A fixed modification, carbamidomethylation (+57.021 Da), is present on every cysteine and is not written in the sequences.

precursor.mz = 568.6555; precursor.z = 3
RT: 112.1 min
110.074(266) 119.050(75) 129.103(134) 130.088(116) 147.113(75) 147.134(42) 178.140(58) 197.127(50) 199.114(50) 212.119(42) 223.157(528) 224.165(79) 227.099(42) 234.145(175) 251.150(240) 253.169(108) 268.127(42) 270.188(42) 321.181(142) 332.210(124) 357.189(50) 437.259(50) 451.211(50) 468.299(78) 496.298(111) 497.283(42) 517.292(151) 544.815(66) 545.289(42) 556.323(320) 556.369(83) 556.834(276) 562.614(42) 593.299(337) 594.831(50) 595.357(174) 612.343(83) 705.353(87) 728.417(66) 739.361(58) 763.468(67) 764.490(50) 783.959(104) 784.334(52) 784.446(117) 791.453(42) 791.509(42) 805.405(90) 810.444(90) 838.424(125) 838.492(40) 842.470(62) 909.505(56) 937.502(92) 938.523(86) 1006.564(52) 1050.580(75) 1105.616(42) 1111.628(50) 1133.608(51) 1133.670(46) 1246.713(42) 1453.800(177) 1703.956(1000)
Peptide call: HIVQDLRPEVPVSSK
Confidence: 99%
Also possible: none in contention
Elemental formula: C75H126N22O23; Theoretical neutral mass: 1702.9366 Da; Mass error: +4.7 ppm; Explained intensity: 41%; Backbone bonds with an ion: 8 of 14; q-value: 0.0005; Stretches of unproven order: V3-D5, L6-R7, P8-V10, P11-V12
Assigned peaks: 110.074 [H immonium]; 129.103 [y(1)-H2O]; 130.088 [y(1)-NH3]; 147.113 [y(1)]; 223.157 [a(2)]; 234.145 [y(2)]; 251.150 [b(2)]; 321.181 [y(3)]; 332.210 [b(3)-H2O]; 517.292 [y(5)]; 556.323 [y(10)^2]; 593.299 [b(5)]; 783.959 [y(14)^2]; 842.470 [y(8)]; 1111.628 [y(10)]; 1453.800 [y(13)]

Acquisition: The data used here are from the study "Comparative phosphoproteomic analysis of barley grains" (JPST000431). Conditions of this sample: organism: Hordeum vulgare; material: seed embryo; extract: phosphopeptide enrichment (HAMMOC). The protease here was trypsin. Instrument for these spectra: TripleTOF 5600.